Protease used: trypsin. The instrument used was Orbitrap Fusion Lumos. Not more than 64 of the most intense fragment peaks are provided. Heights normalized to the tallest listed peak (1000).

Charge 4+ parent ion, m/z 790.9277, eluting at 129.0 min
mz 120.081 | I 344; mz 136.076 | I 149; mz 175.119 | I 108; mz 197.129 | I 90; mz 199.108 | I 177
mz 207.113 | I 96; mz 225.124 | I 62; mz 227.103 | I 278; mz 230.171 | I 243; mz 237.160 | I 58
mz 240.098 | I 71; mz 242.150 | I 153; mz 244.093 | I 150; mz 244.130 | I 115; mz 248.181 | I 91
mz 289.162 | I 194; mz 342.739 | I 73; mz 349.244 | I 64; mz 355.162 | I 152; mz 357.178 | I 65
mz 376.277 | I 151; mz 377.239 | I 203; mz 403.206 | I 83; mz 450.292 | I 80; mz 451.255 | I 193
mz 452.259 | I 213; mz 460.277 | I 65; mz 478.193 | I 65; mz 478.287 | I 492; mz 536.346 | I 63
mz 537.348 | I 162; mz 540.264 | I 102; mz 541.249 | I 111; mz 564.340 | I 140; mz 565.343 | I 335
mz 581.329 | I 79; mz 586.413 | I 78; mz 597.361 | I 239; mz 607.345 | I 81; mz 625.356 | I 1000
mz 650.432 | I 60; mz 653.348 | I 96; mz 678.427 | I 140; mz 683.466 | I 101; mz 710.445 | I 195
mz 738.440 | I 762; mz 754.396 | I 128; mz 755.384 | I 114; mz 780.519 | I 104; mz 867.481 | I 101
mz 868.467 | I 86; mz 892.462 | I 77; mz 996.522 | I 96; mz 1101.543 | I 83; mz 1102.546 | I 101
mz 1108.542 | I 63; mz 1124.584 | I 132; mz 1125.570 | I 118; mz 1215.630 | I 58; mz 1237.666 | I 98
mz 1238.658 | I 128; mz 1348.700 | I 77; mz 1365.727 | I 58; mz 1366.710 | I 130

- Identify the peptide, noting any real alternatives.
  - (tmt)-FTFIPEQSFDQLLQLQEITLHNNR [99%]

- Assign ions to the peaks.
  175.119 [y1], 289.162 [y2], 403.206 [y3], 540.264 [y4], 653.348 [y5], 754.396 [y6], 867.481 [y7], 996.522 [y8], 1124.584 [y9], 1237.666 [y10], 1365.727 [y11], 377.239 [b1], 478.287 [b2], 625.356 [b3], 738.440 [b4], 1348.700 [y11-NH3], 460.277 [b2-H2O], 607.345 [b3-H2O], 349.244 [a1], 450.292 [a2], 597.361 [a3], 710.445 [a4], 199.108 [int PE-CO], 227.103 [int PE], 242.150 [int QL], 244.093 [int DQ], 355.162 [int PEQ], 357.178 [int DQL], 478.193 [int QSFD], 120.081 [immonium F], 230.171 [whole tag]

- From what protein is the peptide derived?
  Oligodendrocyte-myelin glycoprotein (Omg, Q63912), residues 203 to 226.

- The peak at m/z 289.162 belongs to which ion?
  m/z 289.162 represents y2, namely the last 2 residues (NR), charge 1+.